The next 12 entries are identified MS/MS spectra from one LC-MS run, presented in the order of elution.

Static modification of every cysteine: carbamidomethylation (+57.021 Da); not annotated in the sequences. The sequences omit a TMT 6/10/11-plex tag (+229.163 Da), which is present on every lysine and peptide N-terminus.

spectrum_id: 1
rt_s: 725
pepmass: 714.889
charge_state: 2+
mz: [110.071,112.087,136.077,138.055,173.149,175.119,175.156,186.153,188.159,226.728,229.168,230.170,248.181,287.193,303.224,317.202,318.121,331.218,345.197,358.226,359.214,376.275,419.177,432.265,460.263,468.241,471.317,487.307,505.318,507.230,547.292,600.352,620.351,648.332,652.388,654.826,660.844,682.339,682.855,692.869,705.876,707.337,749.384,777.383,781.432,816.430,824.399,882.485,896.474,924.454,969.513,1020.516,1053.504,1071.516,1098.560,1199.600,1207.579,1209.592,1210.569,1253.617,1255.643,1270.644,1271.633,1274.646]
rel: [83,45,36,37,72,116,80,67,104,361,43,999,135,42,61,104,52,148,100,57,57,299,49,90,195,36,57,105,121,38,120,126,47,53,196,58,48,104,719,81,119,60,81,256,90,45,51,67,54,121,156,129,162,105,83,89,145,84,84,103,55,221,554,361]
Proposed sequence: TESTEFEK [0.99]
Annotation:
230.170 → intact tag
303.224 → a1
331.218 → b1
376.275 → y1
432.265 → a2
460.263 → b2
487.307 → y2-H2O
505.318 → y2
547.292 → b3
620.351 → a4
648.332 → b4
652.388 → y3
705.876 → precursor-H2O(2+)
749.384 → a5
777.383 → b5
781.432 → y4
882.485 → y5
924.454 → b6
969.513 → y6
1053.504 → b7
1098.560 → y7

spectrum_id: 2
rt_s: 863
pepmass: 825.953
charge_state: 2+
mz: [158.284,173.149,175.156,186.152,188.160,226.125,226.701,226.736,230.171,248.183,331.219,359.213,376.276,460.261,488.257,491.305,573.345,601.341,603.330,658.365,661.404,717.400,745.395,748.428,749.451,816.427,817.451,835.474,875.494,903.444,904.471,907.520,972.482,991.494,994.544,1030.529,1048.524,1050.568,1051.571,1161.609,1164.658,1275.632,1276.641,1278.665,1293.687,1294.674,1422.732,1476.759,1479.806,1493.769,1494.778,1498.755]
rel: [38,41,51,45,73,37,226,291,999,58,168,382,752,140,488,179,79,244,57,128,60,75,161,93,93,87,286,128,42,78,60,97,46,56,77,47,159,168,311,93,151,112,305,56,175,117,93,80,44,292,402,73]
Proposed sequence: EEIGSASSGIDK [0.90]
Annotation:
230.171 → intact tag
331.219 → a1
359.213 → b1
376.276 → y1
460.261 → a2
488.257 → b2
491.305 → y2
573.345 → a3
601.341 → b3
658.365 → b4
661.404 → y4
717.400 → a5
745.395 → b5
816.427 → b6
817.451 → precursor-NH3(2+)
835.474 → y6
972.482 → b8-H2O
1050.568 → y9
1275.632 → b11

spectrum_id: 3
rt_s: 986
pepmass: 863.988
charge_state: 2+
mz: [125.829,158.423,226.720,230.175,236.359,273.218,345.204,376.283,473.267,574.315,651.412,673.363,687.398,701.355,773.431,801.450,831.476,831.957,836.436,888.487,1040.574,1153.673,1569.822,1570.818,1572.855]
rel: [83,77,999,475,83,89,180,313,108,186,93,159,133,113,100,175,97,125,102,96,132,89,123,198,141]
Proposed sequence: DQTLNSSTFQK [0.99]
Annotation:
230.175 → intact tag
345.204 → b1
376.283 → y1
473.267 → b2
574.315 → b3
651.412 → y3
687.398 → b4
801.450 → b5
888.487 → b6
1040.574 → y7
1153.673 → y8

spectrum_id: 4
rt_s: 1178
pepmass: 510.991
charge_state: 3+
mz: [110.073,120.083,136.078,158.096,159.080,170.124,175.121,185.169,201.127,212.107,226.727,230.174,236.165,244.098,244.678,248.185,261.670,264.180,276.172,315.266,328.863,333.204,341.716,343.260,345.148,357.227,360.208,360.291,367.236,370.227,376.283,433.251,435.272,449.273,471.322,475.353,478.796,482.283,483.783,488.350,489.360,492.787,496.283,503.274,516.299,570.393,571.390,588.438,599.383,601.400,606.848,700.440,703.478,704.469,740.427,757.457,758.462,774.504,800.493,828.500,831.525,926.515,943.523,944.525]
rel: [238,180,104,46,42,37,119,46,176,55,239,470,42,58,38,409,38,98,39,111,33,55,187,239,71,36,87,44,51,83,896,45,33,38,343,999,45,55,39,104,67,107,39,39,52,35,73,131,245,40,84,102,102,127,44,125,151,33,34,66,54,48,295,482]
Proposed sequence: IQQTGADIVK [0.99]
Annotation:
159.080 → TG internal
230.174 → intact tag
244.098 → GAD internal
315.266 → a1
343.260 → b1
345.148 → TGAD internal
376.283 → y1
471.322 → b2
475.353 → y2
571.390 → a3
588.438 → y3
599.383 → b3
700.440 → b4
740.427 → b5-NH3
757.457 → b5
774.504 → y5
800.493 → a6
828.500 → b6
831.525 → y6
943.523 → b7

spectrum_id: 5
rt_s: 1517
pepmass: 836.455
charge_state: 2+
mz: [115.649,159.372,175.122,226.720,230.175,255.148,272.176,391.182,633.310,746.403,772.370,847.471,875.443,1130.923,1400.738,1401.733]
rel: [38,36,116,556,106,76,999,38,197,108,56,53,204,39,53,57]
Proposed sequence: SNSDLEPSILDPR [0.90]
Annotation:
175.122 → y1
230.175 → intact tag
255.148 → y2-NH3
272.176 → y2
633.310 → b4
746.403 → b5
875.443 → b6
1400.738 → b11
1401.733 → b11 isotope

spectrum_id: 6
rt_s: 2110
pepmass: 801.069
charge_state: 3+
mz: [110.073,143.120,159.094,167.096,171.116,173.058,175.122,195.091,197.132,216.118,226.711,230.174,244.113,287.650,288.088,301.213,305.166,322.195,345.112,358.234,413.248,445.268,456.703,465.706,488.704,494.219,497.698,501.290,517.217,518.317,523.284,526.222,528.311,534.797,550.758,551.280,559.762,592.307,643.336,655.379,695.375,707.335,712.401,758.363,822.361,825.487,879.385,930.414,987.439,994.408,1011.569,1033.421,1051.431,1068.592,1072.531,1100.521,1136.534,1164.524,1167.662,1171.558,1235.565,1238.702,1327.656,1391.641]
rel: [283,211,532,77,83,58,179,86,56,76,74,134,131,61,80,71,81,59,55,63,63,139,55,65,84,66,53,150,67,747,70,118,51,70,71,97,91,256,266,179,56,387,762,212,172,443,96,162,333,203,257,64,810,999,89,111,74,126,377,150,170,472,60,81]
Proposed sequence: AGSM[+15.9949]DNGDGIAVGWLGHPVFR [0.90]
Annotation:
110.073 → H immonium
143.120 → GI-CO internal
159.094 → W immonium
167.096 → GH-CO internal
171.116 → GI internal
173.058 → GD internal
175.122 → y1
195.091 → GH internal
197.132 → PV internal
216.118 → GW-CO internal
230.174 → intact tag
244.113 → GW internal
301.213 → b1
305.166 → y2-NH3
322.195 → y2
358.234 → b2
413.248 → y7(2+)
445.268 → b3
501.290 → y4-NH3
518.317 → y4
528.311 → b4-CH4SO
534.797 → y9(2+)
592.307 → b4
643.336 → b5-CH4SO
655.379 → y5
695.375 → y6-NH3
707.335 → b5
712.401 → y6
825.487 → y7
1011.569 → y8
1033.421 → b9-NH3
1068.592 → y9
1167.662 → y10
1238.702 → y11

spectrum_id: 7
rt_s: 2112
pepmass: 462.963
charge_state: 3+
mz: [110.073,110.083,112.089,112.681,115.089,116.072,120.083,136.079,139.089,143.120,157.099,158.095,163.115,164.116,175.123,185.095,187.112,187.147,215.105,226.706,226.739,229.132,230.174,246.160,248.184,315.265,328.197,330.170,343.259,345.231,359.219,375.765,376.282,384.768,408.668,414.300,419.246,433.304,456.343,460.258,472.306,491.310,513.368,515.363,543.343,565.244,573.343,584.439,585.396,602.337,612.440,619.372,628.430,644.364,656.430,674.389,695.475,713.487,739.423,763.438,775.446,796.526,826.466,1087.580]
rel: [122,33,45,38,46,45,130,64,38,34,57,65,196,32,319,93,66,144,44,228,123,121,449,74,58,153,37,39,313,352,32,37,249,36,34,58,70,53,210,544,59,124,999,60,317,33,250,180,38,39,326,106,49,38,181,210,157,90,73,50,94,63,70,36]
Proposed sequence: LLGVTTLDVAR [0.99]
Annotation:
112.089 → R-NH3 immonium
157.099 → GV internal
158.095 → y1-NH3
175.123 → y1
187.112 → DV-CO internal
215.105 → DV internal
229.132 → y2-NH3
230.174 → intact tag
246.160 → y2
315.265 → a1
328.197 → y3-NH3
330.170 → TLD internal
343.259 → b1
345.231 → y3
456.343 → b2
460.258 → y4
513.368 → b3
573.343 → y5
584.439 → a4
612.440 → b4
674.389 → y6
695.475 → b5-H2O
713.487 → b5
775.446 → y7
796.526 → b6-H2O

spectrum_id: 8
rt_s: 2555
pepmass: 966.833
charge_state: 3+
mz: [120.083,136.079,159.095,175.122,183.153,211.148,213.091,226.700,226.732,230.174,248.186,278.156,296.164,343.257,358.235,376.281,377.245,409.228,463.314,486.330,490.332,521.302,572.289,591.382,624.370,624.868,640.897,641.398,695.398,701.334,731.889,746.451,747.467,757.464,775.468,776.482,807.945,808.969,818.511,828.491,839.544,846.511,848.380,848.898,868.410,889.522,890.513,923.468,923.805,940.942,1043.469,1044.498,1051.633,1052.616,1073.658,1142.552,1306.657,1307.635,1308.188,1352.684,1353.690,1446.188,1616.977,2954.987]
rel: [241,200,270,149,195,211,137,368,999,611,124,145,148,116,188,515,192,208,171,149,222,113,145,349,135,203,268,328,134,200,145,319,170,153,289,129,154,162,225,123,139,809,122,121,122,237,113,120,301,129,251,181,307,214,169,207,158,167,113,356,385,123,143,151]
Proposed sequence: FITPSAPPTFEEPLVNYNQDAYR [0.90]
Annotation:
120.083 → F immonium
136.079 → Y immonium
175.122 → y1
230.174 → intact tag
278.156 → PPT-H2O internal
296.164 → PPT internal
377.245 → b1
409.228 → y3
490.332 → b2
572.289 → PPTFE internal
591.382 → b3
701.334 → PPTFEE internal
747.467 → a5
757.464 → b5-H2O
775.468 → b5
776.482 → b5 isotope
818.511 → a6
828.491 → b6-H2O
846.511 → b6
1043.469 → y8
1142.552 → y9
1352.684 → y11
1353.690 → y11 isotope

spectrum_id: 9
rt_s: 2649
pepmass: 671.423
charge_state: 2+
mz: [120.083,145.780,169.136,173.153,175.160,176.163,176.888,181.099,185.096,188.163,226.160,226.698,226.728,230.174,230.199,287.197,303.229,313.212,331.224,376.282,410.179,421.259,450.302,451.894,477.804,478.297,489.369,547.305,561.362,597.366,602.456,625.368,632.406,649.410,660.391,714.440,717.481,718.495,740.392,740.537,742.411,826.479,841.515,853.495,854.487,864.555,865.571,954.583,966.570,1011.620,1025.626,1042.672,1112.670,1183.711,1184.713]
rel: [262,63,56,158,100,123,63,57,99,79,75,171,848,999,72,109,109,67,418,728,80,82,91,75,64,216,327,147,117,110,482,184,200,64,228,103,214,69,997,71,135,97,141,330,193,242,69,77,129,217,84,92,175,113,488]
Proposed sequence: TFFDILK [0.99]
Annotation:
120.083 → F immonium
230.174 → intact tag
303.229 → a1
331.224 → b1
376.282 → y1
410.179 → FFD internal
450.302 → a2
478.297 → b2
489.369 → y2
597.366 → a3
602.456 → y3
625.368 → b3
717.481 → y4
718.495 → y4 isotope
740.392 → b4
853.495 → b5
854.487 → b5 isotope
864.555 → y5
865.571 → y5 isotope
966.570 → b6
1011.620 → y6

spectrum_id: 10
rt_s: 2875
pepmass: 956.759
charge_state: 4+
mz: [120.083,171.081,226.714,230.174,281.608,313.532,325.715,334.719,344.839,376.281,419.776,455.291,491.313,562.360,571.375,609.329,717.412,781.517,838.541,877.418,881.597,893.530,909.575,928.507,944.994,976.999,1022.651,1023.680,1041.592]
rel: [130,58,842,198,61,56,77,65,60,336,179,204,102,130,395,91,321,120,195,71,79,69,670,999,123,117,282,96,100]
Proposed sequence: VLEPLGAITSGSQFLEPDGM[+15.9949]FPNHIPNPEDK [0.90]
Annotation:
120.083 → F immonium
230.174 → intact tag
376.281 → y1
491.313 → y2
571.375 → b3
717.412 → y4
781.517 → b5
838.541 → b6
909.575 → b7
928.507 → y6
944.994 → y15-CH4SO(2+)
976.999 → y15(2+)
1022.651 → b8
1041.592 → y7

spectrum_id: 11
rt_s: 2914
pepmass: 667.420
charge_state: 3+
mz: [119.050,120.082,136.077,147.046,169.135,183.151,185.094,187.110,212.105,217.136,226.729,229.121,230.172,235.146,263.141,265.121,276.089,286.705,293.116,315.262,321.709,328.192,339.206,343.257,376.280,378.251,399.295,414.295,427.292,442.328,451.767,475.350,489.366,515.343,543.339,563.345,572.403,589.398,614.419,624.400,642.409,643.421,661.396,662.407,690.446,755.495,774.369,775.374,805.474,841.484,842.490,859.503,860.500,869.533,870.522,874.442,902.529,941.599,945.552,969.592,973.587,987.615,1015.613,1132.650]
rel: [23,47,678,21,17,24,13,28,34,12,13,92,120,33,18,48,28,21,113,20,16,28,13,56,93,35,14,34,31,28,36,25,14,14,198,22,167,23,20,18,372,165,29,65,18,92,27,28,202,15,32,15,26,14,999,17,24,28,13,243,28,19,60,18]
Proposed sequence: LVFTDPIQTLAPVK [0.99]
Annotation:
120.082 → F immonium
230.172 → intact tag
286.705 → y3(2+)
315.262 → a1
339.206 → PIQ internal
343.257 → b1
376.280 → y1
442.328 → b2
475.350 → y2
572.403 → y3
589.398 → b3
690.446 → b4
805.474 → b5
902.529 → b6
987.615 → a7
1015.613 → b7

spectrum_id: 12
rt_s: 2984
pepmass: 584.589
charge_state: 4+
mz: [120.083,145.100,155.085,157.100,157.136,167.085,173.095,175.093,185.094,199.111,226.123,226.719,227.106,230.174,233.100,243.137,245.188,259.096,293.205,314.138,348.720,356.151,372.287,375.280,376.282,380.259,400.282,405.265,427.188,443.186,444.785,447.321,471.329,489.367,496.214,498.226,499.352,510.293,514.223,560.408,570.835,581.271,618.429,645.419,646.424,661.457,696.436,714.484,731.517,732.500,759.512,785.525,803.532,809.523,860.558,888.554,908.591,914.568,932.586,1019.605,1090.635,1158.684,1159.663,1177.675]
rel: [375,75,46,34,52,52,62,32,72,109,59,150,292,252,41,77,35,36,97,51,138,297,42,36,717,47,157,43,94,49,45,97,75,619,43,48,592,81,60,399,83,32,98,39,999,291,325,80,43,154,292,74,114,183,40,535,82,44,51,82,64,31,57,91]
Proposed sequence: GLVFIEMASPEEAATALK [0.99]
Annotation:
120.083 → F immonium
145.100 → AT-CO internal
155.085 → AT-H2O internal
157.100 → SP-CO internal
167.085 → SP-H2O internal
173.095 → AT internal
185.094 → SP internal
199.111 → PE-CO internal
227.106 → PE internal
230.174 → intact tag
243.137 → IE internal
245.188 → y2(2+)
259.096 → EE internal
314.138 → SPE internal
356.151 → PEE internal
372.287 → a2
376.282 → y1
400.282 → b2
427.188 → PEEA internal
443.186 → SPEE internal
489.367 → y2
498.226 → PEEAA internal
499.352 → b3
560.408 → y3
570.835 → y9-H2O(2+)
618.429 → a4
646.424 → b4
661.457 → y4
714.484 → y5-H2O
731.517 → a5
732.500 → y5
759.512 → b5
785.525 → y6-H2O
803.532 → y6
860.558 → a6
888.554 → b6
914.568 → y7-H2O
932.586 → y7
1019.605 → b7
1090.635 → b8
1158.684 → y9
1159.663 → b9-H2O
1177.675 → b9

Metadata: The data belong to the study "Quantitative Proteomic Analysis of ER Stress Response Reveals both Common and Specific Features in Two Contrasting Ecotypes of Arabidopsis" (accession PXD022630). The sample under study is from Arabidopsis thaliana. Whole 9-day-old seedlings treated 12 h with 5 µg/mL tunicamycin or untreated; urea lysis, TCA precipitation, trypsin digestion, TMT labelling, high-pH reverse-phase fractionation, nanoLC-MS/MS on Q Exactive Plus. The sample: material: whole seedlings. Enzyme: trypsin. Fragmentation = HCD.